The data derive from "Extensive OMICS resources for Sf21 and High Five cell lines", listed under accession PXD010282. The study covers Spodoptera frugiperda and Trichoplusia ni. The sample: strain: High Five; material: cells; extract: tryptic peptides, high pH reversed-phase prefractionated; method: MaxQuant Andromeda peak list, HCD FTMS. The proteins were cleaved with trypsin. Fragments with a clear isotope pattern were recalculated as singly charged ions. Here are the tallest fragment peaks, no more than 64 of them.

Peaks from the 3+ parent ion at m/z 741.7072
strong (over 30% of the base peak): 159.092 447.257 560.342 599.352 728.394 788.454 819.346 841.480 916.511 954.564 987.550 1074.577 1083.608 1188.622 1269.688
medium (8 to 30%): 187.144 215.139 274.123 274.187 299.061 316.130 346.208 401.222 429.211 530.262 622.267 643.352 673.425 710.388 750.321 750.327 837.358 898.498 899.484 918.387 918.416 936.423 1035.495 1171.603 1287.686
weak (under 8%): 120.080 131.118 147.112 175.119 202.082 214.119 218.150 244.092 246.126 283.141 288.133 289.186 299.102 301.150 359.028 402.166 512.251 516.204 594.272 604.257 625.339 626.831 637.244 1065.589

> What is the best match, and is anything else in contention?
1) LC(cam)GSGFQSVVNSAQDILTGAAK (prob. 0.99)

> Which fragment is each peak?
{"147.112": "y1+", "218.150": "y2+", "289.186": "y3+", "346.208": "y4+", "447.257": "y5+", "560.342": "y6+", "673.425": "y7+", "788.454": "y8+", "916.511": "y9+", "987.550": "y10+", "1074.577": "y11+", "1188.622": "y12+", "1287.686": "y13+", "274.123": "b2+", "622.267": "b6+", "750.321": "b7+", "837.358": "b8+", "936.423": "b9+", "1035.495": "b10+", "898.498": "y9-H2O+", "899.484": "y9-NH3+", "1171.603": "y12-NH3+", "1269.688": "y13-H2O+", "728.394": "y15-H2O++", "604.257": "b6-H2O+", "819.346": "b8-H2O+", "918.416": "b9-H2O+", "246.126": "a2+", "594.272": "a6+", "187.144": "int. LT-CO", "202.082": "int. NS", "214.119": "int. VN", "215.139": "int. LT", "244.092": "int. QD", "283.141": "int. VNS-H2O", "301.150": "int. VNS", "120.080": "immonium F"}

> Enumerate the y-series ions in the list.
y1, y2, y3, y4, y5, y6, y7, y8, y9, y10, y11, y12 and y13.